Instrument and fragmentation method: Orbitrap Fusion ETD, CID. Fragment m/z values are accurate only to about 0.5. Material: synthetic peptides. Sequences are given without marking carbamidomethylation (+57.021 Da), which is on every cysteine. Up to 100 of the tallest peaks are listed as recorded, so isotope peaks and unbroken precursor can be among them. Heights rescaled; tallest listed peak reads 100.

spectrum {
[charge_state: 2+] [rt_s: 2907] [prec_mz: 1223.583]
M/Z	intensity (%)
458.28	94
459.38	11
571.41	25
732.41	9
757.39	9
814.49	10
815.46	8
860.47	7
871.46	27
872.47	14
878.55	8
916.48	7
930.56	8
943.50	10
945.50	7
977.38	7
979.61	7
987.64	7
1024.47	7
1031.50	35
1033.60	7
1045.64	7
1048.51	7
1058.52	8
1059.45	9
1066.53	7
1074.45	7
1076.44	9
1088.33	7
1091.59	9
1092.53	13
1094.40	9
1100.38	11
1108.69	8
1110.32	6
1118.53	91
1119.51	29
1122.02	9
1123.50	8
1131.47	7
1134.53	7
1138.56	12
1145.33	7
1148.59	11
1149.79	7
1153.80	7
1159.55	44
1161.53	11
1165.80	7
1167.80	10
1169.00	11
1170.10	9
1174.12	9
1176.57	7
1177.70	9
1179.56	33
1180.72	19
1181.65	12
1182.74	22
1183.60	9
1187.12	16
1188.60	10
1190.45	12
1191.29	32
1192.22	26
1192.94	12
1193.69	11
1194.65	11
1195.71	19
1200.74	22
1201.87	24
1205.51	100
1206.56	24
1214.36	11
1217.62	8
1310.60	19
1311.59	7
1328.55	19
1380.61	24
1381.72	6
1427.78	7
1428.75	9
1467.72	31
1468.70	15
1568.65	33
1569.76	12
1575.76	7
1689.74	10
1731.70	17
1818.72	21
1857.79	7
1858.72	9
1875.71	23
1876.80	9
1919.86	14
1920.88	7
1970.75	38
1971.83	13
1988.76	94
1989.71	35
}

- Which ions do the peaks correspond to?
  458.28 y_3, 459.38 y_3 isotope, 571.41 y_4, 757.39 y_5, 814.49 y_6, 860.47 b_8-H2O, 871.46 y_7, 872.47 y_7 isotope, 878.55 b_8, 979.61 b_9, 1024.47 y_17++, 1031.50 y_8, 1048.51 b_10-H2O, 1066.53 b_10, 1118.53 y_9, 1119.51 y_9 isotope, 1174.12 y_20++, 1214.36 parent-H2O++, 1217.62 y_10, 1310.60 b_12-H2O, 1328.55 b_12, 1380.61 y_11, 1381.72 y_11 isotope, 1467.72 y_12, 1468.70 y_12 isotope, 1568.65 y_13, 1569.76 y_13 isotope, 1575.76 b_14, 1689.74 b_16, 1731.70 y_14, 1818.72 y_15, 1857.79 b_17-H2O, 1858.72 b_17-NH3, 1875.71 b_17, 1876.80 b_17 isotope, 1919.86 y_16, 1920.88 y_16 isotope, 1970.75 b_18-H2O, 1988.76 b_18, 1989.71 b_18 isotope

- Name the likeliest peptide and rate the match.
  #1 VEAVQTSYTSYVSCGGWIPWR (0.99)

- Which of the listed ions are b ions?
  b8, b9, b10, b12, b14, b16, b17 and b18.